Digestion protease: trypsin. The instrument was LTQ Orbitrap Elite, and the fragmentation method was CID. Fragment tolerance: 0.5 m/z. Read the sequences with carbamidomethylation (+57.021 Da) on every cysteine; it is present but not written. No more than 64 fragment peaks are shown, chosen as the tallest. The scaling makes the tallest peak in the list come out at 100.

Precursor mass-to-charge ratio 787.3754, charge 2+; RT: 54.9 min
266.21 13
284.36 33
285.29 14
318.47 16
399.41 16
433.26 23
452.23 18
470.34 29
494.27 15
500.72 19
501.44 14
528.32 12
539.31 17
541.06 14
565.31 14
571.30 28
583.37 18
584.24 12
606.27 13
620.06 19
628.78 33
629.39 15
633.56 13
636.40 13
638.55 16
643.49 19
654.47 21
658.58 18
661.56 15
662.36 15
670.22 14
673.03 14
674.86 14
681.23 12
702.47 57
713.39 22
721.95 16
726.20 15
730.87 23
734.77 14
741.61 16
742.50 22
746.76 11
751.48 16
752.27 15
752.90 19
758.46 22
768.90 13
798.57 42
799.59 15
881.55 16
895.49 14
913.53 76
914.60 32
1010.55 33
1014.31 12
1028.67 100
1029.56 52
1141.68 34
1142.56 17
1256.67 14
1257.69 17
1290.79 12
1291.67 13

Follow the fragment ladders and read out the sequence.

Precursor record: m/z 787.3754 | charge 2+ | neutral mass 1572.736 Da.

Stepping through the y ions from the C-terminus, beginning from water plus a proton (19.018):
y2 284.36: +265.34 = a gap that fits H + K/Q (order open)
y3 399.41: +115.05 = D
y4 470.34: +70.93 = A
y5 583.37: +113.03 = L/I
y6 654.47: +71.10 = A
y7 741.61: +87.14 = S
y8 798.57: +56.96 = G
y9 913.53: +114.96 = D
y10 1028.67: +115.14 = D
y11 1141.68: +113.01 = L/I
y12 1256.67: +114.99 = D
From: last y ion; to: whole peptide (MH+); difference: 317.07 = a gap that fits M + W (order open)

In the b series, reading runs from the N-terminus and begins at a proton (1.007):
b? 318.47: +317.46 = a gap that fits M + W (order open)
b? 433.26: +114.79 = D
b? 661.56: +228.30 = a gap that fits D + L/I, or E + V, or M + P, or N + N (order open)
b? 1290.79: +629.23 = an unresolved gap
From the last b ion to the whole peptide (MH+ - H2O): 264.94 = a gap that fits H + K/Q (order open)

Result: {317.46}DLDDGSALAD{265.34}, incomplete where a mass is shown. L is written for L/I.

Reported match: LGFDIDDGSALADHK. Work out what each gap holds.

317.46: LGF, 317.174 by calculation
265.34: HK, 265.154 by calculation
The whole peptide comes to 1572.742 Da, against 1572.736 measured.

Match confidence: confident, 99%
Annotation: 266.21: y2-H2O; 284.36: y2; 318.47: b3; 399.41: y3; 433.26: b4; 452.23: y4-H2O; 470.34: y4; 528.32: b5-H2O; 565.31: y5-H2O; 583.37: y5; 628.78: y12++; 633.56: a6; 636.40: y6-H2O; 643.49: b6-H2O; 654.47: y6; 661.56: b6; 702.47: y13++; 741.61: y7; 758.46: b7-H2O; 798.57: y8; 799.59: y8 isotope; 895.49: y9-H2O; 913.53: y9; 914.60: y9 isotope; 1028.67: y10; 1029.56: y10 isotope; 1141.68: y11; 1142.56: y11 isotope; 1256.67: y12; 1290.79: b13